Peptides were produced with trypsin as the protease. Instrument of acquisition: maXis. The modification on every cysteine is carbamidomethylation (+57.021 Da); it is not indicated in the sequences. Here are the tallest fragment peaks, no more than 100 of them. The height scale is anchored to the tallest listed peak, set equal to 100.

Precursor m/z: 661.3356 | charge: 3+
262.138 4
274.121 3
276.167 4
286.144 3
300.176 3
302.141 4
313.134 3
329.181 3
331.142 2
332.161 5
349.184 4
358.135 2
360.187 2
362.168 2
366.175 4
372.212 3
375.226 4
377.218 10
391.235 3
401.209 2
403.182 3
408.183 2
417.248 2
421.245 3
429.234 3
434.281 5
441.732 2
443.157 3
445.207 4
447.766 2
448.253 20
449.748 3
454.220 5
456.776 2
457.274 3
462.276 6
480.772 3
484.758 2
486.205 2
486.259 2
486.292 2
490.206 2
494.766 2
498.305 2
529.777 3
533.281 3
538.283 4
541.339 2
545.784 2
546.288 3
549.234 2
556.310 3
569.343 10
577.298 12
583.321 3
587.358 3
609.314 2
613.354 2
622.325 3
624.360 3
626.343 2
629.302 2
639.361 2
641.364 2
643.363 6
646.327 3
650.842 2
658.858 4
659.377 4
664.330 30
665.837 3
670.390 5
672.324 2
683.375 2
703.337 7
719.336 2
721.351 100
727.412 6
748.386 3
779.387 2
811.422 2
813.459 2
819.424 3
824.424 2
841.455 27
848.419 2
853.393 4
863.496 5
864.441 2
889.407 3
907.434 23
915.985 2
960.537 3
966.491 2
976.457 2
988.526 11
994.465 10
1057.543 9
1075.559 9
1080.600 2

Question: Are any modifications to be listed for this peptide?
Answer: No, there is none to report.

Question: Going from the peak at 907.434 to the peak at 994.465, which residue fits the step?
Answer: A gap of 87.031 fits serine (S), residue mass 87.032.

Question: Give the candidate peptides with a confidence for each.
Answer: ALRLDTGNFSWGSEATTR (0.99)

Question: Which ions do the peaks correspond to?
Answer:
y7 721.351
y6 664.330
b8 841.455
y8 907.434
y4 448.253
y5 577.298
b9 988.526
y9 994.465
y3 377.218
b5 569.343
b10 1075.559
b10-H2O 1057.543
b7 727.412
y8^2 454.220
b6 670.390
y2 276.167
b10^2 538.283
int SW 274.121
a9 960.537
int SWG-H2O 313.134
int EATT 403.182
b9^2 494.766
b8-NH3 824.424
a8 813.459
y3-NH3 360.187
y9-H2O 976.457
int LRLD 498.305
int SWG 331.142

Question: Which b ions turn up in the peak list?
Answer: b5, b6, b7, b8, b9 and b10.